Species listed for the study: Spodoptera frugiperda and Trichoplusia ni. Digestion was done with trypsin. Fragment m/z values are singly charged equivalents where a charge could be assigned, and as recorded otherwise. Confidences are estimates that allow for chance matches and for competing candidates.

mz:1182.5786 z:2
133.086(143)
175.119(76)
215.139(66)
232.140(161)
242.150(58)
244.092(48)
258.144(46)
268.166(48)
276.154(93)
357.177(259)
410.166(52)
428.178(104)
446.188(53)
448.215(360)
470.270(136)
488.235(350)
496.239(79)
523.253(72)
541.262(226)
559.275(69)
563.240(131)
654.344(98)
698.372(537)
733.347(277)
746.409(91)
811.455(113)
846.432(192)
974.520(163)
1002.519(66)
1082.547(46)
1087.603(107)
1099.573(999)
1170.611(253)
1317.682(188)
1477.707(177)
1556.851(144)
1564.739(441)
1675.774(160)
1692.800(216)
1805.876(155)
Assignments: y1 at 175.119 | internal TL at 215.139 | y2 at 232.140 | internal LQ at 242.150 | b5-H2O at 428.178 | b5 at 446.188 | y4 at 448.215 | b6-H2O at 541.262 | b6 at 559.275 | y5 at 563.240 | b7-H2O at 654.344 | y7 at 733.347 | y8 at 846.432 | y10 at 1002.519 | y11-NH3 at 1082.547 | y11 at 1099.573 | y12 at 1170.611 | y13 at 1317.682 | y14 at 1477.707 | y15 at 1564.739 | y16-NH3 at 1675.774 | y16 at 1692.800 | y17 at 1805.876
Sequence: GSEATLLQSC[Carbamidomethyl]FAPGVIGIDSEGR
Estimated probability: 0.99
Modified residues: carbamidomethylation on C10
Calculated mass: 2363.1427 Da
Precursor neutral mass: 2363.143 Da
Order not fixed by the main ion series: G1-T5, G14-V15, G17-I18, S20-E21